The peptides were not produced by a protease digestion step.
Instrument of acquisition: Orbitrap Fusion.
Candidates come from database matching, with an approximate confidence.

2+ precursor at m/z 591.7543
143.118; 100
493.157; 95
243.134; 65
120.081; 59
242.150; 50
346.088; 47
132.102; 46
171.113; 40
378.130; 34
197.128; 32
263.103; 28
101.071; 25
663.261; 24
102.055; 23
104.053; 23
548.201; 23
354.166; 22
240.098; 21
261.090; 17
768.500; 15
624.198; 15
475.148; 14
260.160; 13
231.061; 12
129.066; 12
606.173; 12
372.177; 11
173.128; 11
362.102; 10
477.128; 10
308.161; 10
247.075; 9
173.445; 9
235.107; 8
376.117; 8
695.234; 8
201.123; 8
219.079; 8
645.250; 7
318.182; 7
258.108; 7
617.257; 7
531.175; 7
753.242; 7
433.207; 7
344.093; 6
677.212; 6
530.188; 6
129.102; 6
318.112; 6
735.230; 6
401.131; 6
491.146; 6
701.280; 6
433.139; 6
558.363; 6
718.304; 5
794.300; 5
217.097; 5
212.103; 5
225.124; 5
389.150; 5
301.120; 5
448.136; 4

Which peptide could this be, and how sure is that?
* AVFDDDMEQL (confidence 99%)

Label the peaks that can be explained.
143.118 (a2) | 493.157 (FDDD internal) | 243.134 (y2-NH3) | 120.081 (immonium F) | 242.150 (y2-H2O) | 346.088 (DDD internal) | 132.102 (y1) | 171.113 (b2) | 378.130 (FDD internal) | 101.071 (immonium Q) | 663.261 (b6) | 102.055 (immonium E) | 104.053 (immonium M) | 260.160 (y2) | 372.177 (y3-NH3) | 362.102 (DDM internal) | 477.128 (DDDM internal) | 376.117 (DME internal) | 645.250 (b6-H2O) | 318.182 (b3) | 617.257 (y5-H2O) | 433.207 (b4) | 491.146 (DDME internal) | 794.300 (b7) | 389.150 (MEQ internal)